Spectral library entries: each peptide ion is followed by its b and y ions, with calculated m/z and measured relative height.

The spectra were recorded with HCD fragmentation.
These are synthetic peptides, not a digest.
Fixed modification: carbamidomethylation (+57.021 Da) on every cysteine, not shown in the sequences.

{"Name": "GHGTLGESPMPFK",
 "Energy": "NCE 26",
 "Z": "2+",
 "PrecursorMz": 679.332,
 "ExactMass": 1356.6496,
 "ions": [[147.113, 182, "y1"], [195.088, 999, "b2"], [252.109, 193, "b3"], [353.157, 221, "b4"], [391.234, 742, "y3"], [466.241, 247, "b5"], [523.262, 46, "b6"], [619.327, 196, "y5"], [650.821, 170, "y12++"], [652.305, 136, "b7"], [706.359, 189, "y6"], [739.337, 58, "b8"], [835.402, 48, "y7"], [892.423, 480, "y8"], [967.430, 308, "b10"], [1005.507, 321, "y9"], [1106.555, 128, "y10"], [1163.577, 974, "y11"], [1211.551, 48, "b12"]]}

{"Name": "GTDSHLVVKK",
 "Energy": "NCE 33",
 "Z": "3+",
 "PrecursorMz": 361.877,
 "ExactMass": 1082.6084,
 "ions": [[147.113, 999, "y1"], [159.076, 131, "b2"], [275.208, 308, "y2"], [362.247, 205, "y6++"], [374.276, 149, "y3"], [405.763, 104, "y7++"], [463.277, 220, "y8++"], [473.345, 159, "y4"], [586.429, 194, "y5"]]}

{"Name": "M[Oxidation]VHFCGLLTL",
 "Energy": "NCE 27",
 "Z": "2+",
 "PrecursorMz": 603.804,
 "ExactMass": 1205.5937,
 "ions": [[132.102, 104, "y1"], [233.150, 778, "y2"], [346.234, 45, "y3"], [374.649, 16, "b6++"], [384.170, 35, "b3"], [431.191, 134, "b7++"], [487.733, 123, "b8++"], [531.238, 36, "b4"], [538.257, 420, "b9++"], [691.269, 38, "b5"], [748.291, 105, "b6"], [861.375, 818, "b7"], [974.459, 999, "b8"], [1075.506, 110, "b9"]]}

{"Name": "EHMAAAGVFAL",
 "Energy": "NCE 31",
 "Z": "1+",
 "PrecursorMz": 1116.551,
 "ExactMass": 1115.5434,
 "ions": [[267.109, 700, "b2"], [398.149, 843, "b3"], [469.186, 659, "b4"], [540.224, 826, "b5"], [611.261, 484, "b6"], [668.282, 999, "b7"], [767.350, 600, "b8"], [914.419, 477, "b9"], [985.456, 304, "b10"]]}

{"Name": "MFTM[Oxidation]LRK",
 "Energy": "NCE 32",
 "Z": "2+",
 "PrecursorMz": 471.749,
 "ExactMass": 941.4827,
 "ions": [[147.113, 63, "y1"], [279.116, 219, "b2"], [282.170, 13, "y4++"], [303.214, 57, "y2"], [332.694, 213, "y5++"], [380.164, 50, "b3"], [398.696, 17, "b6++"], [406.228, 296, "y6++"], [416.298, 131, "y3"], [563.333, 203, "y4"], [664.381, 999, "y5"], [796.384, 23, "b6"], [811.449, 455, "y6"]]}

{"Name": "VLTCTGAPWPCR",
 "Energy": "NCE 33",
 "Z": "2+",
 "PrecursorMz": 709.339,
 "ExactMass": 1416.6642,
 "ions": [[175.119, 123, "y1"], [213.160, 353, "b2"], [314.207, 89, "b3"], [335.150, 33, "y2"], [393.689, 7, "y6++"], [432.202, 518, "y3"], [603.263, 9, "y10++"], [618.282, 58, "y4"], [703.344, 12, "b7"], [715.334, 999, "y5"], [786.372, 131, "y6"], [843.393, 429, "y7"], [944.441, 349, "y8"], [1104.471, 217, "y9"], [1205.519, 300, "y10"], [1318.603, 19, "y11"]]}

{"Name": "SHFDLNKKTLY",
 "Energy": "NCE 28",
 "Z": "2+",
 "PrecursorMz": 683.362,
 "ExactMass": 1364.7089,
 "ions": [[182.081, 130, "y1"], [225.098, 999, "b2"], [295.165, 88, "y2"], [372.167, 223, "b3"], [485.759, 114, "b8++"], [487.194, 127, "b4"], [524.308, 65, "y4"], [536.283, 173, "b9++"], [571.316, 40, "y9++"], [592.825, 579, "b10++"], [600.278, 75, "b5"], [639.846, 114, "y10++"], [714.321, 85, "b6"], [766.446, 55, "y6"], [842.416, 64, "b7"], [879.530, 53, "y7"], [970.510, 104, "b8"], [994.557, 108, "y8"], [1071.558, 46, "b9"], [1141.625, 291, "y9"]]}